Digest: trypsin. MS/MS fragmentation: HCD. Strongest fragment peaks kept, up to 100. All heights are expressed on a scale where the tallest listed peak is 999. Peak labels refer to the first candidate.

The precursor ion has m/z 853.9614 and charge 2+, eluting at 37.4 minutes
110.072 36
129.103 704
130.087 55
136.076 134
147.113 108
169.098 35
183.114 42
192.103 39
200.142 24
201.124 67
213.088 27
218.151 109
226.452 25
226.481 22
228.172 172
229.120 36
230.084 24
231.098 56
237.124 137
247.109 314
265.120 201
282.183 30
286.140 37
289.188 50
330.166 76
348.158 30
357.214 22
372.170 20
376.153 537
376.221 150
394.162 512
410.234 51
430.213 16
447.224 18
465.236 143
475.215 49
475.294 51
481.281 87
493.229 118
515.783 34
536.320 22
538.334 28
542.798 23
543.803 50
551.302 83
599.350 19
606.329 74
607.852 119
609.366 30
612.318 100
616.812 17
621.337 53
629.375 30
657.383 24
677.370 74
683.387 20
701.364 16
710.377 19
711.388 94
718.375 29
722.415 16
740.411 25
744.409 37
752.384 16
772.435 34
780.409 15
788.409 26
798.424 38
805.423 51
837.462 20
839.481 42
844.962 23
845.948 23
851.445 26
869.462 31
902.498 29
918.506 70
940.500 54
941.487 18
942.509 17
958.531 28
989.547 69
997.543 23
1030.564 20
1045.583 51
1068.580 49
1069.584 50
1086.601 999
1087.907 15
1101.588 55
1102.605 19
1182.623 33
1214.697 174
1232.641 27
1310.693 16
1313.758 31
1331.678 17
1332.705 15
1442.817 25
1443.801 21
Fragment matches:
- y1-H2O, 129.103
- y1-NH3, 130.087
- immonium Y, 136.076
- y1, 147.113
- internal-PA, 169.098
- y2-H2O, 200.142
- y2-NH3, 201.124
- internal-TE-H2O, 213.088
- y2, 218.151
- internal-VK, 228.172
- internal-EV, 229.120
- internal-TE, 231.098
- a2, 237.124
- b2-H2O, 247.109
- b2, 265.120
- internal-PAL, 282.183
- y3, 289.188
- internal-TEV, 330.166
- internal-EVK, 357.214
- b3-H2O, 376.153
- y4, 376.221
- b3, 394.162
- internal-QAMV, 430.213
- a4, 465.236
- b4-H2O, 475.215
- y5, 475.294
- internal-PALQA, 481.281
- b4, 493.229
- b9 2+, 515.783
- y11 2+, 543.803
- b10 2+, 551.302
- y6, 606.329
- y12 2+, 607.852
- internal-PALQAM, 612.318
- y13 2+, 657.383
- y7, 677.370
- b6, 718.375
- y15 2+, 772.435
- y8-NH3, 788.409
- y8, 805.423
- p-H2O 2+, 844.962
- b8, 902.498
- y9, 918.506
- y10, 989.547
- b9, 1030.564
- y11-H2O, 1068.580
- y11-NH3, 1069.584
- y11, 1086.601
- b10, 1101.588
- y12, 1214.697
- b11, 1232.641
- y13, 1313.758
- y14, 1442.817
Peptide call: YTEVKPALQAMVSAAK (99%)
Modified residues: none
Mass error: +0.6 ppm
Matched intensity: 83%
Backbone bonds with an ion: 15 of 15
Measured neutral mass: 1705.908 Da